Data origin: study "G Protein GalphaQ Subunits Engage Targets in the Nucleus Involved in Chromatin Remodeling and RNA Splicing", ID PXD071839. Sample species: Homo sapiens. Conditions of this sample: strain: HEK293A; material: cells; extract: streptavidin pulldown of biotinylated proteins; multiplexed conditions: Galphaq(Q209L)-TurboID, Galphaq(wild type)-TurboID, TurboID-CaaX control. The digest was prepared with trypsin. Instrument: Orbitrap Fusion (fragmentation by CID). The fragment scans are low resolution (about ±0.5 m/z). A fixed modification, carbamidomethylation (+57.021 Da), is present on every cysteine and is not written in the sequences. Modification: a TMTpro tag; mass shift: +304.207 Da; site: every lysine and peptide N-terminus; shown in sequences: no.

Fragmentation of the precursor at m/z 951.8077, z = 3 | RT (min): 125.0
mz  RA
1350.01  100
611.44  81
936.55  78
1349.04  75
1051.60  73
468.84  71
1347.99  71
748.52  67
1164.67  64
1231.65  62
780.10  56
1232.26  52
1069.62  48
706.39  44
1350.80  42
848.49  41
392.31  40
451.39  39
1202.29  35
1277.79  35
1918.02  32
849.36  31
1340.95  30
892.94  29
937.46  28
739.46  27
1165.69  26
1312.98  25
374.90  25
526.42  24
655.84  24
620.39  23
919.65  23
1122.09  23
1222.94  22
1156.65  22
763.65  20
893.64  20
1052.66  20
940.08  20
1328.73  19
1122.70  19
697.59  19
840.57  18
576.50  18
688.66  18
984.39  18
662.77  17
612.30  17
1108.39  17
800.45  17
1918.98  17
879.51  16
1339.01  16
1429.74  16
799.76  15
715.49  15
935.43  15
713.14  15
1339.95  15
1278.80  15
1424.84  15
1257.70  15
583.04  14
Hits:
- SPSYTNDSTATFIIDGMHCK - confident, 99%
Modified residues: only the fixed ones
Formula: C111[13C]14H195N27[15N]4O40S2
Calculated mass: 2852.3970 Da
Cleavages seen: 17 of 19
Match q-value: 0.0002
Species: Homo sapiens
Neutral mass: 2852.401 Da
Assigned peaks:
m/z 451.39: y1
m/z 611.44: y2
m/z 748.52: y3
m/z 374.90: y3++
m/z 879.51: y4
m/z 936.55: y5
m/z 468.84: y5++
m/z 1051.60: y6
m/z 1164.67: y7
m/z 583.04: y7++
m/z 1277.79: y8
m/z 1424.84: y9
m/z 713.14: y9++
m/z 763.65: y10++
m/z 1231.65: y19++
m/z 392.31: b1
m/z 576.50: b3
m/z 739.46: b4
m/z 840.57: b5
m/z 1069.62: b7
m/z 1156.65: b8
m/z 1257.70: b9
m/z 1328.73: b10
m/z 1429.74: b11
m/z 715.49: b11++
m/z 1918.02: b15
m/z 1122.09: b18++
m/z 1202.29: b19++
m/z 655.84: b10-H2O++
m/z 780.10: b12-H2O++
m/z 892.94: y13++ or b14-H2O++
m/z 612.30: y2 M+1
m/z 937.46: y5 M+1
m/z 1052.66: y6 M+1
m/z 1165.69: y7 M+1
m/z 1278.80: y8 M+1
m/z 1918.98: b15 M+1